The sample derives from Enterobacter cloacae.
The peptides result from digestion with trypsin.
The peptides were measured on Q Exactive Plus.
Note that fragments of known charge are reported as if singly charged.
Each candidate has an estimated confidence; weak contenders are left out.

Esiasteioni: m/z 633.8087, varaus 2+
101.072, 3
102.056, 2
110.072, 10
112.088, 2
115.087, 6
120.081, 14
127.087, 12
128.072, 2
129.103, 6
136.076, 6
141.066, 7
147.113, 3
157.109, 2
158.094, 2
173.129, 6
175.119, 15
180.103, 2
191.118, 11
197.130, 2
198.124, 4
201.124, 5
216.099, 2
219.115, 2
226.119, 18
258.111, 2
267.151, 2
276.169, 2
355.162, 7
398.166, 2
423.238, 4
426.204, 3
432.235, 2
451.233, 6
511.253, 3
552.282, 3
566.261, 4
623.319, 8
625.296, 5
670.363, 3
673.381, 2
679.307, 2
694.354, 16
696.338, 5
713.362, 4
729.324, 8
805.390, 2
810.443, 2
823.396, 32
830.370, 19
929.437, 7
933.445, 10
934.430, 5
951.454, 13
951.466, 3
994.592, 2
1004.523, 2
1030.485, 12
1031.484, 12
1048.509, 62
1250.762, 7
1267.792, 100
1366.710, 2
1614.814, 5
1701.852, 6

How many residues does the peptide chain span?
Its length is 11 residues.

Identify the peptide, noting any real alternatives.
AFPQEAAEFTR
Confidence: high, 99%

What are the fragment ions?
101.072 imm(Q); 102.056 imm(E); 112.088 imm(R-NH3); 120.081 imm(F); 157.109 y_1-H2O; 158.094 y_1-NH3; 175.119 y_1; 191.118 a_2; 198.124 int PQ-CO; 219.115 b_2; 226.119 int PQ; 258.111 int QE; 276.169 y_2; 355.162 int PQE; 423.238 y_3; 552.282 y_4; 623.319 y_5; 625.296 precursor-NH3(2+); 694.354 y_6; 805.390 y_7-H2O; 823.396 y_7; 933.445 y_8-H2O; 934.430 y_8-NH3; 951.454 y_8; 1030.485 y_9-H2O; 1031.484 y_9-NH3; 1048.509 y_9

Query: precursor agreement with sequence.
Theory gives m/z 633.8093; the error is then -0.9 ppm.